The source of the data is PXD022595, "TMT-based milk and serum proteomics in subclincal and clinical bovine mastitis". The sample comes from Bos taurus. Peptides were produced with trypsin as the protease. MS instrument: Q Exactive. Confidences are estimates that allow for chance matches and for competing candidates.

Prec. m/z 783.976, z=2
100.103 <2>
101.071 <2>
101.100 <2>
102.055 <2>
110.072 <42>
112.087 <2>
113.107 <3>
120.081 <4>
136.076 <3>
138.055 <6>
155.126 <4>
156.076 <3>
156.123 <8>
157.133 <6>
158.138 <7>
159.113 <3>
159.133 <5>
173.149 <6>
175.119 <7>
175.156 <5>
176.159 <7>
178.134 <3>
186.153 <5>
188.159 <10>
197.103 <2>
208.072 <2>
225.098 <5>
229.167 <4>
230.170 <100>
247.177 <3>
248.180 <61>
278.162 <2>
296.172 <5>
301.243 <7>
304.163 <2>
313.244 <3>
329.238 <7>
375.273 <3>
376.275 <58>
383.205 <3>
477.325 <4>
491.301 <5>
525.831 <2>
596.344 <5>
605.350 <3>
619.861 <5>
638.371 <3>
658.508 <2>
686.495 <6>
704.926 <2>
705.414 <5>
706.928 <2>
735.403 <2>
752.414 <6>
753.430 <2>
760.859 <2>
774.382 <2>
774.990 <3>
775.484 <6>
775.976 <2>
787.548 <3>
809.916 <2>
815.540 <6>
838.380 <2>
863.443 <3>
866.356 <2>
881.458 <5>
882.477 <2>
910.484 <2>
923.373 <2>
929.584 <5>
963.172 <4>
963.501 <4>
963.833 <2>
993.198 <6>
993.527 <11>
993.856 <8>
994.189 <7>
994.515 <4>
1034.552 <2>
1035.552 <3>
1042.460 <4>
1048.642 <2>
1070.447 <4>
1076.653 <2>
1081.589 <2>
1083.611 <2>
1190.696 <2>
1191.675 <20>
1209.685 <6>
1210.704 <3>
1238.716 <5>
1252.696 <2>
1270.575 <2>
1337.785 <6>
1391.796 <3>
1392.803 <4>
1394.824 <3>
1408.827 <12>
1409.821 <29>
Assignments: 376.275 y1 | 491.301 y2 | 638.371 y3 | 752.414 y4 | 881.458 y5 | 1238.716 y6 | 619.861 y6^2 | 329.238 b1 | 686.495 b2 | 815.540 b3 | 929.584 b4 | 1076.653 b5 | 1191.675 b6 | 596.344 b6^2 | 863.443 y5-H2O | 301.243 a1 | 658.508 a2 | 787.548 a3 | 102.055 immonium E | 120.081 immonium F | 230.170 tag ion
Candidate sequences:
1) (+229.16)-VK(+229.16)ENFDK(+229.16) (confident, 99%)
Formula: C63[13C]12H122N13[15N]3O19
Theoretical neutral mass: 1565.9386 Da
Matched intensity: 38%
Bonds covered: 6 of 6
Source protein: Retinol-binding protein 4 (RBP4, P18902)
Protein positions: 11-17
Protein's organism: Bos taurus
Precursor neutral mass: 1565.937 Da